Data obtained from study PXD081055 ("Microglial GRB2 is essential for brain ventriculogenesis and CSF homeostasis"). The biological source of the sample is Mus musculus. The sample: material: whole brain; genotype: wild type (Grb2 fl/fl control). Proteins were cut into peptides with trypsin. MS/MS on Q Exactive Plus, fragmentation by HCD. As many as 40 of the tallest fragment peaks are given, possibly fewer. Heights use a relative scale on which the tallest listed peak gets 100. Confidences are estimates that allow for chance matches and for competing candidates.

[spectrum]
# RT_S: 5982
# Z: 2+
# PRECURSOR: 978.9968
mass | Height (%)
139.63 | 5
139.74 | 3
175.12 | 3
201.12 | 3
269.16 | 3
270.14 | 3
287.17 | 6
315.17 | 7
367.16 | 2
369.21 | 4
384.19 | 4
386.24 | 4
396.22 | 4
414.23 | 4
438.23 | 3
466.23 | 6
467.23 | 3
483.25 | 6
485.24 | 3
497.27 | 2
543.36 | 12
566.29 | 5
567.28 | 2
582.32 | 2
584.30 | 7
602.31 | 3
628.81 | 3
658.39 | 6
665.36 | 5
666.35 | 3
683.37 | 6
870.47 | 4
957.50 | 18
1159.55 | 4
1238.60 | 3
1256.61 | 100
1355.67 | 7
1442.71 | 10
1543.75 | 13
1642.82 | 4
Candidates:
1. GTGVVTSVPSDSPDDLAALR (prob. 99%)
Modified residues: none
Calculated monoisotopic mass: 1955.9800 Da
Precursor mass error: -0.5 ppm
Explained intensity: 79%
Backbone bonds with an ion: 11 of 19
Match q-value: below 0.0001
Protein: Leucine--tRNA ligase, cytoplasmic (Lars1, Q8BMJ2)
Residues: 387-406
Species: Mus musculus
Stretches of unproven order: G1-V4, S10-D11, P13-D14, L16-L19
Fragment assignments: 175.12 [y1], 201.12 [int VT], 287.17 [a4], 315.17 [b4], 386.24 [a5], 396.22 [b5-H2O], 414.23 [b5], 497.27 [b6-H2O], 543.36 [y5], 584.30 [b7-H2O], 602.31 [b7], 628.81 [y12(2+)], 658.39 [y6], 683.37 [b8-H2O], 870.47 [y8], 957.50 [y9], 1159.55 [y11], 1238.60 [y12-H2O], 1256.61 [y12], 1355.67 [y13], 1442.71 [y14], 1543.75 [y15], 1642.82 [y16]